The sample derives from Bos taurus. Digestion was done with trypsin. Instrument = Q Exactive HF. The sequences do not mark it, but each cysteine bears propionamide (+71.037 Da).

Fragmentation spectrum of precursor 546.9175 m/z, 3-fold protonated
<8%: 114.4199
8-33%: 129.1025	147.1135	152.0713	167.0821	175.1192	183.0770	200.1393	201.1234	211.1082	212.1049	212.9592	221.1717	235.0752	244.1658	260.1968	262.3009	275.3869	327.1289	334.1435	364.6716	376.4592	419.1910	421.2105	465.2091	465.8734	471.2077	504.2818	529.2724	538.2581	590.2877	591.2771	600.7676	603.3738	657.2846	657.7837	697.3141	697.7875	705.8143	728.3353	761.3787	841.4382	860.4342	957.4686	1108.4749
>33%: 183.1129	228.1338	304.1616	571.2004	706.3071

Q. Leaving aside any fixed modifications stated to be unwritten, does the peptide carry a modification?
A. Yes, namely deamidation on N12.

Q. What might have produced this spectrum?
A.
1. LNPNDEDIHTAN(+0.98)ER: secure

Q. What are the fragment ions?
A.
y2: 304.16
y12²⁺: 706.31
b2: 228.13
internal PNDED: 571.20
y12³⁺: 471.21
b2-NH3: 211.11
y1: 175.12
y5: 591.28
y6: 728.34
y11²⁺: 657.78
y7²⁺: 421.21
internal NP: 212.10
a2: 200.14
internal PND: 327.13
y12-H2O²⁺: 697.31
y12-NH3²⁺: 697.79
y10²⁺: 600.77
y3: 419.19
y6²⁺: 364.67